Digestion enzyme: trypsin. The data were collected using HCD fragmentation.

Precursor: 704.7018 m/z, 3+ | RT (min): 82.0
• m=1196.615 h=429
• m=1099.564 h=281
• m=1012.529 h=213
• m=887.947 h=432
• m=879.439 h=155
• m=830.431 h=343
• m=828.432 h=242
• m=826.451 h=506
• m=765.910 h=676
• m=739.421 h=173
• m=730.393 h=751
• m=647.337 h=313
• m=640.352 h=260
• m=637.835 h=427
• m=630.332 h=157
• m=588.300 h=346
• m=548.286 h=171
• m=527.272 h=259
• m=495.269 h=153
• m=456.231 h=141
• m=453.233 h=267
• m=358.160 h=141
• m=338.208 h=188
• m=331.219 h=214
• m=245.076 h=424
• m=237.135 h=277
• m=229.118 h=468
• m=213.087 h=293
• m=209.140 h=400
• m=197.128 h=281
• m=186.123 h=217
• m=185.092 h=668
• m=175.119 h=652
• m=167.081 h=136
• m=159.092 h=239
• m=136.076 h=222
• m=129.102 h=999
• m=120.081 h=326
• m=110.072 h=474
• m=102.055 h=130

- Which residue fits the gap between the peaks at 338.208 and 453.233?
  The distance between the peaks is 115.025, which fits the residue mass of aspartate (D), 115.027.

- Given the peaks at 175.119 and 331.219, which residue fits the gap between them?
  The difference is 156.100, which corresponds to arginine (R), residue mass 156.101.

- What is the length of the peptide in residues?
  The peptide is 19 residues long.

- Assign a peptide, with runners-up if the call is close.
  (-17.03)-QILDEAGKVGELC(+57.02)AGKERR - very high

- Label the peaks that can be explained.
  730.39 y13++ | 765.91 y14++ | 175.12 y1+ | 887.95 y16++ | 637.84 y11++ | 588.30 y10++ | 830.43 y15++ | 197.13 a2+ | 453.23 b4+ | 331.22 y2+ | 338.21 b3+ | 879.44 y16-NH3++ | 495.27 y8++ | 358.16 int. LDE | 102.06 Imm-E

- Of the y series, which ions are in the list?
  y1, y2, y8, y10, y11, y13, y14, y15 and y16.